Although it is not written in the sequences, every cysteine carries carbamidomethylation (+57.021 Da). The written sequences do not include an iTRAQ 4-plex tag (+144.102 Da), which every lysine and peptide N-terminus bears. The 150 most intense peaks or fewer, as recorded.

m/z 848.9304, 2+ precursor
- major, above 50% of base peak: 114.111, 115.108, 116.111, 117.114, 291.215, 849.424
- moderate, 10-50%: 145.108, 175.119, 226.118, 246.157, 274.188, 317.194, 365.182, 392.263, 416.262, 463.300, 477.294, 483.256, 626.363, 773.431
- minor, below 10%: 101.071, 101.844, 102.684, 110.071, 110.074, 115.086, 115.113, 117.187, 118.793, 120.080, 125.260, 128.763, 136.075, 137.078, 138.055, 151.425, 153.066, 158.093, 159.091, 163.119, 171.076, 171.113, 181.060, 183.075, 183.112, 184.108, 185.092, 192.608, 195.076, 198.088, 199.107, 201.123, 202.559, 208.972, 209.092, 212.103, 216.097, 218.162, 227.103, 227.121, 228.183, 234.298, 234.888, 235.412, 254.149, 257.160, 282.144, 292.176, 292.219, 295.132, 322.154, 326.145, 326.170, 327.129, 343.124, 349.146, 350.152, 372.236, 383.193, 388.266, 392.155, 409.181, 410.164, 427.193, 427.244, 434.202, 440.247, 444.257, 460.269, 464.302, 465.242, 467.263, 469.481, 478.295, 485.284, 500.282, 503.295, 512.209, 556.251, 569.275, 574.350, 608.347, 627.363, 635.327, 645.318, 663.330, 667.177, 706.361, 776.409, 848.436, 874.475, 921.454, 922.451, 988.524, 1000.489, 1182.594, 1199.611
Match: TAVSCLSQNDWK, high
Modifications: only the fixed ones
Monoisotopic mass: 1695.8494 Da
Mass error: -1.9 ppm
Backbone bonds with an ion: 9 of 11
Measured neutral mass: 1695.846 Da
Residues whose order the peaks leave open: S7-Q8, N9-D10
Peak identities: tag reporter (117.114), tag reporter (116.111), y1 (291.215), tag reporter (115.108), tag reporter (114.111), y2 (477.294), y1-NH3 (274.188), tag ion (145.108), b3 (416.262), b1 (246.157), b2 (317.194), a3 (388.266), a1 (218.162), y4 (706.361), b4-H2O (485.284), y2 M+1 (478.295), imm(W) (159.091), b5-H2O (645.318), y6 (921.454), y2-NH3 (460.269), y6 M+1 (922.451), b4 (503.295), b5 (663.330), b6 (776.409), a5 (635.327), imm(Q) (101.071), y1 M+1 (292.219), tag reporter (115.113)

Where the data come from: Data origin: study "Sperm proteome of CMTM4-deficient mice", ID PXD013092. The origin of the sample is Mus musculus. The sample: material: sperm; itraq mix: Cmtm4 knockout and wild type. Proteins were subjected to digestion with trypsin. The peptides were measured on Q Exactive.